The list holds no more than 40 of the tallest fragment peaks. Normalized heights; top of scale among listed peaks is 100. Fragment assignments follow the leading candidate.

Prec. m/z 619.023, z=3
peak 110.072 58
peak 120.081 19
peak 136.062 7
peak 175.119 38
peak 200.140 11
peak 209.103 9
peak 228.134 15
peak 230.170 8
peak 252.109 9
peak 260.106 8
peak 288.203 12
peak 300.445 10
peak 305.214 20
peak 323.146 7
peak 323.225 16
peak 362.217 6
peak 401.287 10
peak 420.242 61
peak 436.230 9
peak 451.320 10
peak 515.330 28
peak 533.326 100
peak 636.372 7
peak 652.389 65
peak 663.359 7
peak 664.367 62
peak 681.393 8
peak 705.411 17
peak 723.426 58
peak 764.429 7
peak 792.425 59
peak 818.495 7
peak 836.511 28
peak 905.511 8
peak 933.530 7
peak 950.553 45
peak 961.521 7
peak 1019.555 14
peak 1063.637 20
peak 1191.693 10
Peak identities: y1 +R 175.119, y2 +L 288.203, y3 +I 401.287, y4 +N 515.330, y5 +H 652.389, y6 +A 723.426, y6²⁺ 362.217, y7 +L 836.511, y8 +N 950.553, y9 +L 1063.637, y10 +Q 1191.693, b1 +(tmtpro)-N(deam) 420.242, b2 +L 533.326, b3 +M 664.367, b4 +Q 792.425, b5 +L 905.511, b6 +N 1019.555, y8-NH3 933.530, a3 636.372, a4 764.429, internal-LN-CO 200.140, internal-AH 209.103, internal-LN 228.134, internal-HN 252.109, internal-MQ 260.106, internal-AHN 323.146, internal-NLAH 436.230, H immonium 110.072, whole tag 305.214
Putative peptide: (tmtpro)-N(deam)LMQLNLAHNILR (high)
Modifications: a TMTpro tag on the N-terminus and deamidation on N1
Molecular formula: C75[13C]7H140N22[15N]2O22S
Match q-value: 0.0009
Source protein: Prolargin (PRELP, P51888)
Location: 222-234
Measured neutral mass: 1854.047 Da
Residues the ladder does not order: none

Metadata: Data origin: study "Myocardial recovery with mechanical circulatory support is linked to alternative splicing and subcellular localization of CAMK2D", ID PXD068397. Source organism: Homo sapiens. Proteolytic enzyme: trypsin. Tandem mass spectra were obtained on Q Exactive HF-X. Fragment peaks have been charge-reduced to 1+ wherever their charge could be determined.